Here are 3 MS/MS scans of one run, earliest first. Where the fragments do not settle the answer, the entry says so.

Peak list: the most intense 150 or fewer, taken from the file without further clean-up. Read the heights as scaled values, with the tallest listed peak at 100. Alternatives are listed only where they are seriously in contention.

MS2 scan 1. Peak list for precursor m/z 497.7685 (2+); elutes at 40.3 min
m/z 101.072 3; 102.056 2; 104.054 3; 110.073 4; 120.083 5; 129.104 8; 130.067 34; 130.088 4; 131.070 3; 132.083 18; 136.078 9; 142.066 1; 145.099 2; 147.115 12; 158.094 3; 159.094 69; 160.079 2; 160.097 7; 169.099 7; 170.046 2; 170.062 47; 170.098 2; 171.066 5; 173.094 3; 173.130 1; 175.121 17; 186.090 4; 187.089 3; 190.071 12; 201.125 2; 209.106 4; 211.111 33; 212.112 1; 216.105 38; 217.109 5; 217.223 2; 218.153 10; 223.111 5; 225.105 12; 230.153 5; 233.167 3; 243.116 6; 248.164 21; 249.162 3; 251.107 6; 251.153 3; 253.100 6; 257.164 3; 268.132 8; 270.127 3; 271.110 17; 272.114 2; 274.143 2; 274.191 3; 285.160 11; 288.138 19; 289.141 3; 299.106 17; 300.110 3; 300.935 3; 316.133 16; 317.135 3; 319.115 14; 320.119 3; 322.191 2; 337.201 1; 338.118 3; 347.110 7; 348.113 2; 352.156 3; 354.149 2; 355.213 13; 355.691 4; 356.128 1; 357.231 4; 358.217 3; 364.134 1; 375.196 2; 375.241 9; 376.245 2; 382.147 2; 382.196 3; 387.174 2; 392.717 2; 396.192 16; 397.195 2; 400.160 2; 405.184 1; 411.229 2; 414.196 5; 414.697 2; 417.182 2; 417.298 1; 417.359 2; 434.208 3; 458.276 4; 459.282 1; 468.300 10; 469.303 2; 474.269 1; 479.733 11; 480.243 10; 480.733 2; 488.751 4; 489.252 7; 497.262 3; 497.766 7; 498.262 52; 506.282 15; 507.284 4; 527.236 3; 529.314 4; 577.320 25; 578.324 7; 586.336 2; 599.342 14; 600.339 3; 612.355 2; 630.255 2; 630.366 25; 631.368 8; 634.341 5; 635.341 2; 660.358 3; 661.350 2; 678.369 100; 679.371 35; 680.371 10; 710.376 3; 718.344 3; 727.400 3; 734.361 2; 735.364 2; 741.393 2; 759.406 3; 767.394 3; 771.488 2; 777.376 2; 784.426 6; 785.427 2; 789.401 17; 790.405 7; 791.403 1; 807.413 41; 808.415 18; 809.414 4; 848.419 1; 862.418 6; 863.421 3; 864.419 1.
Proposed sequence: LN(-17.03)GQMLHAK
Posterior probability: 75%
Ions assigned: 147.115 is y1+ +K, 218.153 is y2+ +A, 355.213 is y3+ +H, 468.300 is y4+ +L, 599.342 is y5+ +M, 727.400 is y6+ +Q, 784.426 is y7+ +G, 392.717 is y7++, 211.111 is b2+ +LN(-17.03), 268.132 is b3+ +G, 396.192 is b4+ +Q, 527.236 is b5+ +M, 777.376 is b7+ +LH, 848.419 is b8+ +A, 129.104 is y1-H2O+, 130.088 is y1-NH3+, 201.125 is y2-NH3+, 337.201 is y3-H2O+, 710.376 is y6-NH3+, 355.691 is y6-NH3++, 767.394 is y7-NH3+, 251.107 is b3-NH3+, 489.252 is precursor-NH3++, 497.766 is precursor++, 101.072 is Imm-Q, 104.054 is Imm-M, 110.073 is Imm-H, 212.112 is b2+ 13C, 397.195 is b4+ 13C, 469.303 is y4+ 13C, 785.427 is y7+ 13C

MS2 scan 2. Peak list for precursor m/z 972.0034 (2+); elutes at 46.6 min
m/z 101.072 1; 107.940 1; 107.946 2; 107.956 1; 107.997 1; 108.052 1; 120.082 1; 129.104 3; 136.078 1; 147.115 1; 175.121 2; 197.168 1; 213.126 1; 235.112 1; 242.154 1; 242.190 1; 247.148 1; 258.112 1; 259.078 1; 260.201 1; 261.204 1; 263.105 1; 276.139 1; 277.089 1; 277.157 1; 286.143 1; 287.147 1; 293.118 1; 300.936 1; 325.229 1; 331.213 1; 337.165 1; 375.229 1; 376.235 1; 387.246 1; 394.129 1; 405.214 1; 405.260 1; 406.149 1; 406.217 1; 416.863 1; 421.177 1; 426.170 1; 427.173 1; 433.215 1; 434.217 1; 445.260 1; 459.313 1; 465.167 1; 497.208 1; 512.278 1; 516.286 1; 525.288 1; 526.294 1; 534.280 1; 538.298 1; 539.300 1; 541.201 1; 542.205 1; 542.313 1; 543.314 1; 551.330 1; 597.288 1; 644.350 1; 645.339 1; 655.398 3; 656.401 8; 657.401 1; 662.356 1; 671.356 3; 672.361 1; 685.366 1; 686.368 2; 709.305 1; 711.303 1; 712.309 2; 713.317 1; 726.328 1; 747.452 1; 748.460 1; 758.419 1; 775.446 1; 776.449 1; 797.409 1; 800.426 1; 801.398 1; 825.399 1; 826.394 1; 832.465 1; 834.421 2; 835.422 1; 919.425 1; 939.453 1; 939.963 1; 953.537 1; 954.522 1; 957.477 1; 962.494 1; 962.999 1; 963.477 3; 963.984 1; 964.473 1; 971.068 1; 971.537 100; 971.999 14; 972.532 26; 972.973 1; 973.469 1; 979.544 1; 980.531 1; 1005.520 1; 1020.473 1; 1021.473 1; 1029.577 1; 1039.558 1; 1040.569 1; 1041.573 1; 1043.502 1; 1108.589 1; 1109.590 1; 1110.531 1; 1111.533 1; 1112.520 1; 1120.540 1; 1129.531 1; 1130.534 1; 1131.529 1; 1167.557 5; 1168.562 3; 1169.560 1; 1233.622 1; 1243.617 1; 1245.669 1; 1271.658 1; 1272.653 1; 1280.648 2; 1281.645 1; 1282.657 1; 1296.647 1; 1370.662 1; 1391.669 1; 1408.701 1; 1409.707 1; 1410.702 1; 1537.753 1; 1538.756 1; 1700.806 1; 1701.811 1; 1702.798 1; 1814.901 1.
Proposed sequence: KIYEQLGFEYPENGVR selected as M+1
Posterior probability: 99%
Order taken from the database: K1-I2, P11-E12, G14-V15
Ions assigned: 175.121 is y1+ +R, 331.213 is y3+ +GV, 445.260 is y4+ +N, 671.356 is y6+ +PE, 834.421 is y7+ +Y, 963.477 is y8+ +E, 1110.531 is y9+ +F, 1167.557 is y10+ +G, 1280.648 is y11+ +L, 1408.701 is y12+ +Q, 1537.753 is y13+ +E, 1700.806 is y14+ +Y, 242.190 is b2+ +KI, 405.260 is b3+ +Y, 662.356 is b5+ +EQ, 775.446 is b6+ +L, 832.465 is b7+ +G, 979.544 is b8+ +F, 1108.589 is b9+ +E, 1271.658 is b10+ +Y, 1391.669 is y12-NH3+, 387.246 is b3-H2O+, 516.286 is b4-H2O+, 644.350 is b5-H2O+, 645.339 is b5-NH3+, 758.419 is b6-NH3+, 747.452 is a6+, 962.494 is precursor-H2O++, 962.999 is precursor-NH3++, 421.177 is internal YEQ, 497.208 is internal GFEY, 101.072 is Imm-Q, 120.082 is Imm-F, 136.078 is Imm-Y, 672.361 is y6+ 13C, 748.460 is a6+ 13C, 776.449 is b6+ 13C, 835.422 is y7+ 13C, 964.473 is y8+ 13C, 1109.590 is b9+ 13C, 1111.533 is y9+ 13C, 1168.562 is y10+ 13C, 1169.560 is y10+ 13C2, 1272.653 is b10+ 13C, 1281.645 is y11+ 13C, 1282.657 is y11+ 13C2, 1409.707 is y12+ 13C, 1410.702 is y12+ 13C2, 1538.756 is y13+ 13C, 1701.811 is y14+ 13C

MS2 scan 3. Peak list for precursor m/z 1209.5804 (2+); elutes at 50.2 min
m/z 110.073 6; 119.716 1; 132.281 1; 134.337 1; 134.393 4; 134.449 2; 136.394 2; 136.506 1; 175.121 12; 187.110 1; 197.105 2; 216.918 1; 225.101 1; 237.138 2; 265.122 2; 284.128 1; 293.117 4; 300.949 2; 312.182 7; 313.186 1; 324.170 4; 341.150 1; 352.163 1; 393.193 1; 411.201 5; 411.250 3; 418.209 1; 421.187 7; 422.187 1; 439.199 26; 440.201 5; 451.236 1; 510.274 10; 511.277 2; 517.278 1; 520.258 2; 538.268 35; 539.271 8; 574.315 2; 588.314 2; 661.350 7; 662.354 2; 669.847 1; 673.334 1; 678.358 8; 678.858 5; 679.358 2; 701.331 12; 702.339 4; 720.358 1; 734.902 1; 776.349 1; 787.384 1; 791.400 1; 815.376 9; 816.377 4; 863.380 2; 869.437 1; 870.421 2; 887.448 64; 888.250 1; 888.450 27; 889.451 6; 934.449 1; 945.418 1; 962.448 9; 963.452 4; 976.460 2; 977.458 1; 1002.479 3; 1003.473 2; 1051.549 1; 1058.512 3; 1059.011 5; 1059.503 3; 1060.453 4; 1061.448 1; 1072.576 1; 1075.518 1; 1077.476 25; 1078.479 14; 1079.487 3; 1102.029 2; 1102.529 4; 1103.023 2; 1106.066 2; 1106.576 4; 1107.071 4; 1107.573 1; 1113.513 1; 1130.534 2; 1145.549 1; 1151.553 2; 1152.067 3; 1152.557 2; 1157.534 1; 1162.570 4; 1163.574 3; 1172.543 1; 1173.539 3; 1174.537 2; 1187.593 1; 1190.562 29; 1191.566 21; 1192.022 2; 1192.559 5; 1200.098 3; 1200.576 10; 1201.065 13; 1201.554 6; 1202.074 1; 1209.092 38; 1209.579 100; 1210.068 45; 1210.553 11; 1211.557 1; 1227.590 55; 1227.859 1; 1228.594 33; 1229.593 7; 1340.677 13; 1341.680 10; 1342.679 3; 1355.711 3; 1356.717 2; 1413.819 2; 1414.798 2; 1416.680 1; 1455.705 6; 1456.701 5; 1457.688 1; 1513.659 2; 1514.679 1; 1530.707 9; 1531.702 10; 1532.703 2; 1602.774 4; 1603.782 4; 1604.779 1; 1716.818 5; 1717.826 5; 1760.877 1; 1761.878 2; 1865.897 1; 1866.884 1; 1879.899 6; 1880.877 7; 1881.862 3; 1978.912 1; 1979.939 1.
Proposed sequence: DVSHVYNFDIPQDPESYVHR selected as M+1
Posterior probability: 99%
Order taken from the database: P14-E15
Ions assigned: 175.121 is y1+ +R, 312.182 is y2+ +H, 411.250 is y3+ +V, 574.315 is y4+ +Y, 661.350 is y5+ +S, 887.448 is y7+ +PE, 1002.479 is y8+ +D, 1130.534 is y9+ +Q, 1227.590 is y10+ +P, 1340.677 is y11+ +I, 1455.705 is y12+ +D, 1602.774 is y13+ +F, 1716.818 is y14+ +N, 1879.899 is y15+ +Y, 1058.512 is y17++ +HV, 1102.029 is y18++ +S, 1151.553 is y19++ +V, 439.199 is b4+, 538.268 is b5+ +V, 701.331 is b6+ +Y, 815.376 is b7+ +N, 962.448 is b8+ +F, 1077.476 is b9+ +D, 1190.562 is b10+ +I, 1530.707 is b13+ +PQD, 869.437 is y7-H2O+, 870.421 is y7-NH3+, 1113.513 is y9-NH3+, 284.128 is b3-H2O+, 421.187 is b4-H2O+, 520.258 is b5-H2O+, 945.418 is b8-NH3+, 1060.453 is b9-NH3+, 1172.543 is b10-H2O+, 1173.539 is b10-NH3+, 187.110 is a2+, 411.201 is a4+, 510.274 is a5+, 673.334 is a6+, 787.384 is a7+, 934.449 is a8+, 1162.570 is a10+, 197.105 is internal SH-CO, 225.101 is internal SH, 237.138 is internal HV, 324.170 is internal VSH, 341.150 is internal PQD, 110.073 is Imm-H, 313.186 is y2+ 13C, 422.187 is b4-H2O+ 13C, 440.201 is b4+ 13C, 511.277 is a5+ 13C, 539.271 is b5+ 13C, 662.354 is y5+ 13C, 702.339 is b6+ 13C, 816.377 is b7+ 13C, 888.450 is y7+ 13C, 889.451 is y7+ 13C2, 963.452 is b8+ 13C, 1003.473 is y8+ 13C, 1059.011 is y17++ 13C, 1059.503 is y17++ 13C2, 1061.448 is b9-NH3+ 13C, 1078.479 is b9+ 13C, 1079.487 is b9+ 13C2, 1102.529 is y18++ 13C, 1103.023 is y18++ 13C2, 1163.574 is a10+ 13C, 1174.537 is b10-NH3+ 13C, 1191.566 is b10+ 13C, 1192.559 is b10+ 13C2, 1228.594 is y10+ 13C, 1229.593 is y10+ 13C2, 1341.680 is y11+ 13C, 1342.679 is y11+ 13C2, 1456.701 is y12+ 13C, 1531.702 is b13+ 13C, 1532.703 is b13+ 13C2, 1603.782 is y13+ 13C, 1604.779 is y13+ 13C2, 1717.826 is y14+ 13C

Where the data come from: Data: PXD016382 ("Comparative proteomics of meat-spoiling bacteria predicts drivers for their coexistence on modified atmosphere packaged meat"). Digest: trypsin. Acquisition details: instrument Q Exactive HF-X, fragmentation HCD.